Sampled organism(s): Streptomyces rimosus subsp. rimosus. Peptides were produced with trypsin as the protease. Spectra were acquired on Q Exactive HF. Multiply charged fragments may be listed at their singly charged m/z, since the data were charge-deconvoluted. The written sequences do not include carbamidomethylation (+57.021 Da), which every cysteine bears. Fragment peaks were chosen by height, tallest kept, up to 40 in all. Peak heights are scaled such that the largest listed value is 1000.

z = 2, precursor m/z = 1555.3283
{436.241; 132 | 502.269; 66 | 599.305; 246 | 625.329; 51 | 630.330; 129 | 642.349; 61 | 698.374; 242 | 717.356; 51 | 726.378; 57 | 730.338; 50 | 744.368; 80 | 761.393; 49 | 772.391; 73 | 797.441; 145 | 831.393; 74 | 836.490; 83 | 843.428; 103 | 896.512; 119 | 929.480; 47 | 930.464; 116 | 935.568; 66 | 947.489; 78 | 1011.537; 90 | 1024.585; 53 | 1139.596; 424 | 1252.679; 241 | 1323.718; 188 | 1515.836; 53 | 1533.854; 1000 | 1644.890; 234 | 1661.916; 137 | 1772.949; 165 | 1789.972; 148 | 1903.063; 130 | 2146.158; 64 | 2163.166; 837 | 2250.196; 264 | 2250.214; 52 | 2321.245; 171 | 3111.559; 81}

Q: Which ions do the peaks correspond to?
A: 436.24 = y4 | 599.31 = y5 +Y | 698.37 = y6 +V | 797.44 = y7 +V | 896.51 = y8 +V | 1011.54 = y9 +D | 1139.60 = y11 +GA | 1252.68 = y12 +L | 1323.72 = y13 +A | 1533.85 = y15 +PL | 1661.92 = y16 +Q | 1789.97 = y17 +Q | 1903.06 = y18 +L | 2163.17 = y20 +PY | 2250.20 = y21 +S | 2321.25 = y22 +A | 642.35 = b6 | 947.49 = b9 +FAS | 1515.84 = y15-H2O | 1644.89 = y16-NH3 | 1772.95 = y17-NH3 | 2146.16 = y20-NH3 | 772.39 = b7-NH3 | 843.43 = b8-NH3 | 929.48 = b9-H2O | 930.46 = b9-NH3 | 502.27 = internal-PYLQ | 630.33 = internal-PYLQQ

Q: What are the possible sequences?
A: LVVDNTFASPYLQQPLALGADVVVYSTTK, 0.99

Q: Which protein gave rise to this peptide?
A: Cystathionine gamma-synthase (metB1, A0ABY3YZB0), residues 178 to 206.